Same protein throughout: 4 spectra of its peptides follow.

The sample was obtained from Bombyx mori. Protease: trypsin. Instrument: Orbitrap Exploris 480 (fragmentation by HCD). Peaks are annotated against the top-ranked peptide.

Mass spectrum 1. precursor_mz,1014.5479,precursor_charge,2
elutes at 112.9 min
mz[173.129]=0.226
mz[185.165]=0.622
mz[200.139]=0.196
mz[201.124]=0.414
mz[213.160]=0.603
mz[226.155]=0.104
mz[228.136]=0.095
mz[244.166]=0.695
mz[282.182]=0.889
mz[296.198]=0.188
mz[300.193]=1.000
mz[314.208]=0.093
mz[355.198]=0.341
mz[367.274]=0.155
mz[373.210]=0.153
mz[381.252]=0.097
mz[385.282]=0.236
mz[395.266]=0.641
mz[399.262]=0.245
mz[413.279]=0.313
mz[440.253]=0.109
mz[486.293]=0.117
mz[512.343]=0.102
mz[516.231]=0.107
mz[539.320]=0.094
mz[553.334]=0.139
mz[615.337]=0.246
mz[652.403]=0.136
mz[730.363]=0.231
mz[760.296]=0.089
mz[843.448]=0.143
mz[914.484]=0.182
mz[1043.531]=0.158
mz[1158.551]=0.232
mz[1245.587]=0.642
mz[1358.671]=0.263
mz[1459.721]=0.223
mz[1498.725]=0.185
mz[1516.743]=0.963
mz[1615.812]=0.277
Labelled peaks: 244.166 y2 +PK | 373.210 y3 +E | 486.293 y4 +I | 615.337 y5 +E | 730.363 y6 +D | 843.448 y7 +L | 914.484 y8 +A | 1043.531 y9 +E | 1158.551 y10 +D | 1245.587 y11 +S | 1358.671 y12 +L | 1459.721 y13 +T | 1516.743 y14 +G | 1615.812 y15 +V | 213.160 b2 +VI | 300.193 b3 +S | 413.279 b4 +L | 512.343 b5 +V | 226.155 y2-H2O | 355.198 y3-H2O | 1498.725 y14-H2O | 282.182 b3-H2O | 395.266 b4-H2O | 652.403 b7-H2O | 185.165 a2 | 385.282 a4 | 173.129 internal IS-CO | 201.124 internal IS | 296.198 internal ISL-H2O | 314.208 internal ISL
Putative IDs:
1. VISLVGTLSDEALDEIEPK - 90%

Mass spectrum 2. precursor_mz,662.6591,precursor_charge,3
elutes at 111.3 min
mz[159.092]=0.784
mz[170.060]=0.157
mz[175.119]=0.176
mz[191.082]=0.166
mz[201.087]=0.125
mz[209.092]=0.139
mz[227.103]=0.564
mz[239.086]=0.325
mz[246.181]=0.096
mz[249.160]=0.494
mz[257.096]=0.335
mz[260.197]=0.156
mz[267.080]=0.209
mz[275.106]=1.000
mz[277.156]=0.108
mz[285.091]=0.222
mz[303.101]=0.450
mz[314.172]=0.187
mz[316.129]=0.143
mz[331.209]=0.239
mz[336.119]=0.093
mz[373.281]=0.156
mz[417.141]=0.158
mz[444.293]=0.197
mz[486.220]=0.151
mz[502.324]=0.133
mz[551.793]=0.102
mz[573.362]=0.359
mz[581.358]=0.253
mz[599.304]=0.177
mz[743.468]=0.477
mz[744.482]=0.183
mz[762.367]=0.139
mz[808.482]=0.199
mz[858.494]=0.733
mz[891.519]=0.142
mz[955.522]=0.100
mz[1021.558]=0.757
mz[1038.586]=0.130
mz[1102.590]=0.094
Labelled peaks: 175.119 y1 +R | 331.209 y3 +GV | 444.293 y4 +L | 581.358 y5 +H | 808.482 y7 +NL | 955.522 y8 +M(ox) | 1102.590 y9 +F | 551.793 y9^2 | 762.367 y12^2 +EEY | 277.156 b2 +LY | 891.519 y8-CH4SO | 1038.586 y9-CH4SO | 249.160 a2 | 159.092 Imm-W
Putative IDs:
1. LYWEEYFM(ox)NLHLGVR - 99%

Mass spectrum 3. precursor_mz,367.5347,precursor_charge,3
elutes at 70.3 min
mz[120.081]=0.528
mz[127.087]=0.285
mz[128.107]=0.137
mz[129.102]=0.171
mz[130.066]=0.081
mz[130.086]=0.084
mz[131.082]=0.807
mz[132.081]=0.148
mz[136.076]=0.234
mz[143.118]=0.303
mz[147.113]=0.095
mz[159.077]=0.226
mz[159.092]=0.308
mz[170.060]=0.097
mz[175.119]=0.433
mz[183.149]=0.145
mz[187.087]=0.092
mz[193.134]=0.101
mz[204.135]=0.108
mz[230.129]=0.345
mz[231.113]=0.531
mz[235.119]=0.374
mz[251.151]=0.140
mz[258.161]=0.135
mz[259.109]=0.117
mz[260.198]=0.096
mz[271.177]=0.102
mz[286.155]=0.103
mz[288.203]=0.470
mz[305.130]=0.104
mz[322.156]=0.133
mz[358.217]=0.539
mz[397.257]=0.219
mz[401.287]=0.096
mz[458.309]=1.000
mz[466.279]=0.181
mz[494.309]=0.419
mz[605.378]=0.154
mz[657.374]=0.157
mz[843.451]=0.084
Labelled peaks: 147.113 y1 +K | 260.198 y2 +L | 397.257 y3 +H | 494.309 y4 +P | 657.374 y5 +Y | 843.451 y6 +W | 159.077 b2 +SA | 129.102 y1-H2O | 130.086 y1-NH3 | 131.082 a2 | 136.076 Imm-Y | 159.092 Imm-W
Putative IDs:
1. SAVWYPHLK - 99%

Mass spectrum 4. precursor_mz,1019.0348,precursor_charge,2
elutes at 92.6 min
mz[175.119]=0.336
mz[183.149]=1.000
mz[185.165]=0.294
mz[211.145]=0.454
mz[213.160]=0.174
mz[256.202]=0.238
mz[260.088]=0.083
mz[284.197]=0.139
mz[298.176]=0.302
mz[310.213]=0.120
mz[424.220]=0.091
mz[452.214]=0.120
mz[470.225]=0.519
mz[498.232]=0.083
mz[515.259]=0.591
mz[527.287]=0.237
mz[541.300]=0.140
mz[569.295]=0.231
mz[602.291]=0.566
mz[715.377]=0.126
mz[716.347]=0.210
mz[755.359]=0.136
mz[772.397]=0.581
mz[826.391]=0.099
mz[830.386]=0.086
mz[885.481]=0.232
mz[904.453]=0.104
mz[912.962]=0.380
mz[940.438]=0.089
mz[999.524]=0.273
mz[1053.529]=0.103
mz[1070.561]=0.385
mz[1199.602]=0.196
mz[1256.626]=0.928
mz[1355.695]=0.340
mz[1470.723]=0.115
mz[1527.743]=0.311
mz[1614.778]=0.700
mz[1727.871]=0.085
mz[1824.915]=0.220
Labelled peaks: 175.119 y1 +R | 515.259 y4 +PQD | 602.291 y5 +S | 715.377 y6 +L | 772.397 y7 +G | 885.481 y8 +L | 999.524 y9 +N | 1070.561 y10 +A | 1199.602 y11 +E | 1256.626 y12 +G | 1355.695 y13 +V | 1470.723 y14 +D | 1527.743 y15 +G | 1614.778 y16 +S | 1727.871 y17 +I | 1824.915 y18 +P | 912.962 y18^2 | 213.160 b2 +LV | 310.213 b3 +P | 498.232 y4-NH3 | 1053.529 y10-NH3 | 904.453 y18-NH3^2 | 185.165 a2 | 183.149 internal PI-CO | 211.145 internal PI | 260.088 internal SGD | 284.197 internal LGL | 298.176 internal PIS | 470.225 internal PISGD | 569.295 internal PISGDV
Putative IDs:
1. LVPISGDVGEANLGLSPQDR - 99%

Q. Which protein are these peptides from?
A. Fatty acyl-CoA reductase (A0A8R2AKD1).

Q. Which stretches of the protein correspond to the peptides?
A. LVPISGDVGEANLGLSPQDR (83-102), VISLVGTLSDEALDEIEPK (181-199), SAVWYPHLK (336-344), LYWEEYFMNLHLGVR (431-445).

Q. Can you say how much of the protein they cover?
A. 63/510 residues (12%).